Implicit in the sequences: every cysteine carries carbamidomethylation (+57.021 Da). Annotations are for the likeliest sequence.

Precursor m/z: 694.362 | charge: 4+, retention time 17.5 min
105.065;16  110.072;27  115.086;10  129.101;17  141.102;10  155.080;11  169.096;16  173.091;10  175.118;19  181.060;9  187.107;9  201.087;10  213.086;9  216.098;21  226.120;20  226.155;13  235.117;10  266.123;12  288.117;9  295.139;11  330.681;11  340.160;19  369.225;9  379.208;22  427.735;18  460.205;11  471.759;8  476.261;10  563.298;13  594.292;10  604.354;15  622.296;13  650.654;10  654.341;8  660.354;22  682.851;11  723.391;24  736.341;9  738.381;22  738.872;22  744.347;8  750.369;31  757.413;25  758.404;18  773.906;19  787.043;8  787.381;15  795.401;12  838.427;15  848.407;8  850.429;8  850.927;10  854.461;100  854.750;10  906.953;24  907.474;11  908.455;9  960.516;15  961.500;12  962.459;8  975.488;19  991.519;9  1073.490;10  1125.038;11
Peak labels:
175.118: y1
563.298: y5
660.354: y6
330.681: y6^2
757.413: y7
379.208: y7^2
854.461: y8
427.735: y8^2
991.519: y9
654.341: y12^2
738.381: y14^2
795.401: y15^2
850.429: y24^3
226.155: b2
604.354: b5
960.516: b9
850.927: y16-NH3^2
471.759: b9-H2O^2
340.160: internal-PQN
476.261: internal-PHQI
622.296: internal-PATSQH
110.072: imm(H)
Interpretation: KPHQIPASTPQNPATSQHPPPPPGHR
Probability correct: 0.90
Chemical formula: C122H188N40O35 | Share of listed intensity explained: 43% | Bonds covered: 12 of 25 | Order not shown by the fragments: K1-P2, H3-I5, P6-T9, P10-Q11, P13-A14, T15-Q17, P22-H25

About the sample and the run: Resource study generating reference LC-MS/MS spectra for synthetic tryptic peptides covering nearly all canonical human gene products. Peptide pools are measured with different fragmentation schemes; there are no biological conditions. Sample details: run type: standard. Fragment ions were generated by HCD. The peptides are synthetic standards.